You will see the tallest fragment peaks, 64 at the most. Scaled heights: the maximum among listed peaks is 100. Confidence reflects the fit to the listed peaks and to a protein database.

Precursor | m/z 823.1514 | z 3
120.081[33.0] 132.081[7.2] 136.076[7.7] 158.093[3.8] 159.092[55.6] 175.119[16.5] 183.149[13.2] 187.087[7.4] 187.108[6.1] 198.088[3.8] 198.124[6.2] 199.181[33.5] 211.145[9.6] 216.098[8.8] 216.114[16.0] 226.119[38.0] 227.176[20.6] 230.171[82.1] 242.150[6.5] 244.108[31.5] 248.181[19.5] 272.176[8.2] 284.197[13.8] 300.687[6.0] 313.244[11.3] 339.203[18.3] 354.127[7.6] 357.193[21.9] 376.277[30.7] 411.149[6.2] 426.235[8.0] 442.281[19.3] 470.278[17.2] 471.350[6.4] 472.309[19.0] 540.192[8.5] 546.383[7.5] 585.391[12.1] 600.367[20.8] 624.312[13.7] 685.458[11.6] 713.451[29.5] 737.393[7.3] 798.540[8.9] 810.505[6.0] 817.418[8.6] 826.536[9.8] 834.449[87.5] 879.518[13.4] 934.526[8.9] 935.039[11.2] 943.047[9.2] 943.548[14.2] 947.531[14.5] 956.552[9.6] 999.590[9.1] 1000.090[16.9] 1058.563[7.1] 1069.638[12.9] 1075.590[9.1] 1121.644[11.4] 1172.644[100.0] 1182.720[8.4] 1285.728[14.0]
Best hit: LLGWIQNK(+229.16)LPQLPITNFSR
Estimated probability: 0.99
Modifications: a TMT 6/10/11-plex tag on K8
Precursor mass error: +0.4 ppm
Intensity explained: 80%
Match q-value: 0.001
Source protein: Filamin-A (FLNA, P21333)
Residues: 172-190
Neutral mass: 2466.432 Da
Fragment matches: y10 = 1172.64 | y7 = 834.45 | whole tag = 230.17 | W immonium = 159.09 | int. PQ = 226.12 | a2 = 199.18 | F immonium = 120.08 | int. GW = 244.11 | int. IQNK(+229.16) = 713.45 | int. LGW = 357.19 | int. QNK(+229.16) = 600.37 | b2 = 227.18 | a4 = 442.28 | int. NK(+229.16) = 472.31 | int. LPQ = 339.20 | b4 = 470.28 | y15 2+ iso1 = 1000.09 | y1 = 175.12 | int. GW-CO = 216.11 | y8 = 947.53 | y14 2+ iso1 = 943.55 | y11 = 1285.73 | b3 = 284.20 | y5 = 624.31 | int. LP-CO = 183.15 | int. NK(+229.16)L = 585.39 | int. LP = 211.15 | y14 2+ = 943.05 | y9 = 1075.59 | y15 2+ = 999.59 | y14-NH3 2+ = 934.53 | int. TN = 216.10 | y7-NH3 = 817.42 | b8 = 1182.72 | int. PITN = 426.24 | y6 = 737.39 | y9-NH3 = 1058.56 | int. IQ = 242.15 | int. K(+229.16)L = 471.35 | int. PQ-CO = 198.12 | int. TN-H2O = 198.09 | y1-NH3 = 158.09

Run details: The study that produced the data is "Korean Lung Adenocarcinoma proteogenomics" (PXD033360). Sample from Homo sapiens. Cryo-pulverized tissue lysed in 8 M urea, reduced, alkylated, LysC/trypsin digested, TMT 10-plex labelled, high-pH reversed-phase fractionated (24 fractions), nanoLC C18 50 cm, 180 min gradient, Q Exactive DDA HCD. Sample conditions: material: lung tissue; clinical group: never-smoker lung adenocarcinoma without EGFR or ALK alteration; extract: tryptic peptides, high-pH reversed-phase fraction, global proteome; fraction: 13. The digest was prepared with trypsin. The instrument in this experiment was Q Exactive; ions were fragmented by HCD.